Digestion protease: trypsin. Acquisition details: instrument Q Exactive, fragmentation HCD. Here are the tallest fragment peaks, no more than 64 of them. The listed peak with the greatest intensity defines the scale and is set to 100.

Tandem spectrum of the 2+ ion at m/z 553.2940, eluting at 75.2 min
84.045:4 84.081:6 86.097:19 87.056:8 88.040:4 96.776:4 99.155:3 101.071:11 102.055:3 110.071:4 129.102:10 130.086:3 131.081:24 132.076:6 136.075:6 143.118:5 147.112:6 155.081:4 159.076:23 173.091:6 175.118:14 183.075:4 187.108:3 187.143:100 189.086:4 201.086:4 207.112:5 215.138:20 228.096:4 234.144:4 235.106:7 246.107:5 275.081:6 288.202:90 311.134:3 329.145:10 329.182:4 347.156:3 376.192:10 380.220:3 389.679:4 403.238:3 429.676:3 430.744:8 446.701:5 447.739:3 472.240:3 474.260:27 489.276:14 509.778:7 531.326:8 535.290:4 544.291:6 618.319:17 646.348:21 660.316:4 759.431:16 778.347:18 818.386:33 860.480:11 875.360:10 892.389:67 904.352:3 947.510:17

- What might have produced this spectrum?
  1) SASTLDKDLR (99%)

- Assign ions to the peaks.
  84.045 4 ?
84.081 6 imm(K-NH3)
86.097 19 imm(L/I)
87.056 8 ?
88.040 4 imm(D)
96.776 4 ?
99.155 3 ?
101.071 11 ?
102.055 3 ?
110.071 4 ?
129.102 10 ?
130.086 3 ?
131.081 24 a2
132.076 6 ?
136.075 6 ?
143.118 5 ?
147.112 6 ?
155.081 4 ?
159.076 23 b2
173.091 6 ?
175.118 14 y1
183.075 4 ?
187.108 3 ?
187.143 100 internal TL-CO
189.086 4 internal ST
201.086 4 ?
207.112 5 ?
215.138 20 internal TL
228.096 4 b3-H2O
234.144 4 ?
235.106 7 ?
246.107 5 b3
275.081 6 ?
288.202 90 y2
311.134 3 ?
329.145 10 b4-H2O
329.182 4 ?
347.156 3 b4
376.192 10 ?
380.220 3 y6(2+)
389.679 4 ?
403.238 3 ?
429.676 3 ?
430.744 8 y7(2+)
446.701 5 ?
447.739 3 ?
472.240 3 internal LDKD
474.260 27 y8(2+)
489.276 14 ?
509.778 7 y9(2+)
531.326 8 y4
535.290 4 ?
544.291 6 parent-H2O(2+)
618.319 17 ?
646.348 21 y5
660.316 4 ?
759.431 16 y6
778.347 18 ?
818.386 33 b8
860.480 11 y7
875.360 10 ?
892.389 67 ?
904.352 3 ?
947.510 17 y8

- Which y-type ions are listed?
  y1, y2, y4, y5, y6, y7, y8 and y9.

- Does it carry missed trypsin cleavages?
  Missed cleavages: 1; C-terminal to K7.

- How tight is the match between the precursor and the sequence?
  With a calculated m/z of 553.2960, the error comes to -3.7 ppm.

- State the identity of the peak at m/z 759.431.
  m/z 759.431 is assigned as y6, that is, the last 6 residues (LDKDLR), charge 1+.